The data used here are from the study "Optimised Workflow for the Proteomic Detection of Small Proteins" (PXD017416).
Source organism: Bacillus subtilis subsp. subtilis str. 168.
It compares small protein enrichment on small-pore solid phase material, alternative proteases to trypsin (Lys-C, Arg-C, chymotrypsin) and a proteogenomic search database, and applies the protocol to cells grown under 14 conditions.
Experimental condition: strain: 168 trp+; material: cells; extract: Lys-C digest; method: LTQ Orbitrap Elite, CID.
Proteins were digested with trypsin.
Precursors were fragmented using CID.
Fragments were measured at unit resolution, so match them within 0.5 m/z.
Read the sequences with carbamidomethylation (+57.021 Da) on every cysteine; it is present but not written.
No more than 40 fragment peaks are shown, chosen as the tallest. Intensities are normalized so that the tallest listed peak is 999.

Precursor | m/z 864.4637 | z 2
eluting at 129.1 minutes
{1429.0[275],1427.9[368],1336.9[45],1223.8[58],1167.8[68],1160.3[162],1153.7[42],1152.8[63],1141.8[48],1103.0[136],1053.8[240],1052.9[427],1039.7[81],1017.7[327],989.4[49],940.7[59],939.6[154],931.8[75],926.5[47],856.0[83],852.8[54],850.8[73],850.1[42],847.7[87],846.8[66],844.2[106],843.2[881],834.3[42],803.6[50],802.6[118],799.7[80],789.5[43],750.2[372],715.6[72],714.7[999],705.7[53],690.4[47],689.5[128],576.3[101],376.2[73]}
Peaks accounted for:
- y12++, 714.7
- y9, 1052.9
- y13++, 750.2
- y12, 1427.9
- y12 isotope, 1429.0
- y9 isotope, 1053.8
- y8, 939.6
- y6, 689.5
- y7, 802.6
- y5, 576.3
- b9, 1039.7
- y14++, 799.7
- y10, 1167.8
- b10, 1152.8
- y8 isotope, 940.7
- b11, 1223.8
- y7 isotope, 803.6
- b8, 926.5
- y6 isotope, 690.4
- b12, 1336.9
- b7, 789.5
- b10 isotope, 1153.7
Top candidate: (carb)-SVAPYDLHILALNMK - 0.80 / something unlisted - 0.20
Precursor neutral mass: 1726.913 Da